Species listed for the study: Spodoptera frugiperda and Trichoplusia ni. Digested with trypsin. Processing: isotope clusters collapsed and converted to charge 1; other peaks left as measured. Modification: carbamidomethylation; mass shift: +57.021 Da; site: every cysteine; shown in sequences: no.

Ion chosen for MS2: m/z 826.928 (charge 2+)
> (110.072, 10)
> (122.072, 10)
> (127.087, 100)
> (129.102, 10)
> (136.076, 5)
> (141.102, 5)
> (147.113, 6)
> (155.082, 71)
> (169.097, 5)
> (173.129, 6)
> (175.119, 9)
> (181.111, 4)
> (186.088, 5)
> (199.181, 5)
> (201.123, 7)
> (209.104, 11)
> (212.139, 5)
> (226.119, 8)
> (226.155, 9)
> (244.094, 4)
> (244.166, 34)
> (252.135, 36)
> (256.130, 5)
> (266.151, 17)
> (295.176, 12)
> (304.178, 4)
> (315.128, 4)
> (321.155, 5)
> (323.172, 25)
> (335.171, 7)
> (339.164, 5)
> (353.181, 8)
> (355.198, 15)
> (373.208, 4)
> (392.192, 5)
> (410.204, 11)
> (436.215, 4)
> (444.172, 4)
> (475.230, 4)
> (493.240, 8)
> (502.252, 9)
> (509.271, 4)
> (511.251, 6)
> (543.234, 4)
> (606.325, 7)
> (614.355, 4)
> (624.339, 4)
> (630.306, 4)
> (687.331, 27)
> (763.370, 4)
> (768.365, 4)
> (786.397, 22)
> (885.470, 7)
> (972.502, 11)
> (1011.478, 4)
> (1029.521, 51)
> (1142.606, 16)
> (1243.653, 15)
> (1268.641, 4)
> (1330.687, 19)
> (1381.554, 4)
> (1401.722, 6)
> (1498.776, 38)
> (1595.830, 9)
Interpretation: GPPASTIGSVVGQEEPK
Est. probability: 99%
Modifications: none | Theoretical neutral mass: 1651.8417 Da | Matched intensity: 82% | Bond coverage: 16 of 16
Ion assignments: a2 = 127.087, b2 = 155.082, y10 = 1029.521, y15 = 1498.776, b3 = 252.135, y2 = 244.166, y6 = 687.331, b4 = 323.172, y7 = 786.397, y13 = 1330.687, PPA internal = 266.151, y11 = 1142.606, y12 = 1243.653, y3-18 = 355.198, a4 = 295.176, b5 = 410.204, y9 = 972.502, y1-18 = 129.102, y2-18 = 226.155, y16 = 1595.830, y4 = 502.252, PPAS internal = 353.181, b6-18 = 493.240, b7-18 = 606.325, y8 = 885.470, y1 = 147.113, b6 = 511.251, y14 = 1401.722, PA-28 internal = 141.102, PA internal = 169.097, b5-18 = 392.192, PAS internal = 256.130, GQ internal = 186.088, b7 = 624.339, y5 = 630.306, y3 = 373.208, GQE internal = 315.128, GQEE internal = 444.172